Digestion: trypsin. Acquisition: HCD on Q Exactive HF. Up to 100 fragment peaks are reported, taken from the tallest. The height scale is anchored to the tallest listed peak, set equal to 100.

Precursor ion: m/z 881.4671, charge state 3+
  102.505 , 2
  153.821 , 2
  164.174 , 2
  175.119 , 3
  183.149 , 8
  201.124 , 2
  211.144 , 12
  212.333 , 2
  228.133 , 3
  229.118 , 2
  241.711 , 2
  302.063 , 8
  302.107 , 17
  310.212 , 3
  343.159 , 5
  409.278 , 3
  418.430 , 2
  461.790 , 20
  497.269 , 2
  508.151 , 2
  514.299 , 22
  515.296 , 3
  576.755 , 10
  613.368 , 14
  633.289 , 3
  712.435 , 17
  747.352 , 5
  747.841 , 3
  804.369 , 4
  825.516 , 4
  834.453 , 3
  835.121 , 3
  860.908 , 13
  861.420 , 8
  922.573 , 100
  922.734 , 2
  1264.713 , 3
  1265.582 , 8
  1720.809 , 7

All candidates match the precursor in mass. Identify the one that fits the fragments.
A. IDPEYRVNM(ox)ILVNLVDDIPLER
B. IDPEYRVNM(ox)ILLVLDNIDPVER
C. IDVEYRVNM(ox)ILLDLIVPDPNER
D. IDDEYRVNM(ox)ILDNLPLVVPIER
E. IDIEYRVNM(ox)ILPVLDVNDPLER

Answer: D

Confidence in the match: 99%
Fragment assignments:
| m/z | ion |
|---|---|
| 175.12 | y1 |
| 183.15 | internal-LP-CO |
| 201.12 | a2 |
| 211.14 | internal-LP |
| 228.13 | internal-NL |
| 229.12 | b2 |
| 310.21 | internal-PLV |
| 343.16 | internal-LDN |
| 409.28 | internal-PLVV |
| 461.79 | y8^2+ |
| 497.27 | y4-NH3 |
| 514.30 | y4 |
| 576.76 | b9^2+ |
| 613.37 | y5 |
| 633.29 | b10^2+ |
| 712.44 | y6 |
| 747.35 | b12^2+ |
| 804.37 | b13^2+ |
| 825.52 | y7 |
| 860.91 | b14^2+ |
| 922.57 | y8 |
| 1264.71 | y11 |
| 1265.58 | b10 |
| 1720.81 | b14 |